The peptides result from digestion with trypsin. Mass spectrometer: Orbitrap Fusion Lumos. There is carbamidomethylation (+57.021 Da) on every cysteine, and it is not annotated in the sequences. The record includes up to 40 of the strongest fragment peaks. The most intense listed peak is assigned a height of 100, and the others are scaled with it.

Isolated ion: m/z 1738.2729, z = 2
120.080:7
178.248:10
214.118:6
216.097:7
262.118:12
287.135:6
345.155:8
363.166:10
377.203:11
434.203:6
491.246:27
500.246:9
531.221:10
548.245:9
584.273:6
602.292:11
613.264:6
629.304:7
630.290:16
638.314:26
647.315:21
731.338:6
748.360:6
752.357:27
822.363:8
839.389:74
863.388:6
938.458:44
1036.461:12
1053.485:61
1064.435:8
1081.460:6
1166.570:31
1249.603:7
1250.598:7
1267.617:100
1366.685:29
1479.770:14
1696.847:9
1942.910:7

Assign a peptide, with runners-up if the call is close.
1) FNTANVTDM(+15.99)ASMFSSCSELVTLDVSNFNTEK: 90%
2) FNTANVTDMASM(+15.99)FSSCSELVTLDVSNFNTEK: 5%

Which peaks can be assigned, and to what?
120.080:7 immonium F
178.248:10 n/a
214.118:6 int. NV
216.097:7 int. NT
262.118:12 b2
287.135:6 int. NTA
345.155:8 b3-H2O
363.166:10 b3
377.203:11 y3
434.203:6 b4
491.246:27 y4
500.246:9 n/a
531.221:10 b5-NH3
548.245:9 b5
584.273:6 n/a
602.292:11 n/a
613.264:6 n/a
629.304:7 b6-H2O
630.290:16 b6-NH3
638.314:26 y5
647.315:21 b6
731.338:6 b7-NH3
748.360:6 b7
752.357:27 y6
822.363:8 y7-NH3
839.389:74 y7
863.388:6 b8
938.458:44 y8
1036.461:12 y9-NH3
1053.485:61 y9
1064.435:8 b10-NH3
1081.460:6 b10
1166.570:31 y10
1249.603:7 y11-H2O
1250.598:7 y11-NH3
1267.617:100 y11
1366.685:29 y12
1479.770:14 y13
1696.847:9 n/a
1942.910:7 y17

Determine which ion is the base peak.
At m/z 1267.617: y11, corresponding to the last 11 residues (TLDVSNFNTEK), charge 1+.

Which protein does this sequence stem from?
BspA family leucine-rich repeat surface protein (CUB97_00950, A0A2M8M6Z6), residues 332 to 362; number of other genes with the same peptide: 8.

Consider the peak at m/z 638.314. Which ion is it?
m/z 638.314 is assigned as y5, that is, the last 5 residues (FNTEK), charge 1+.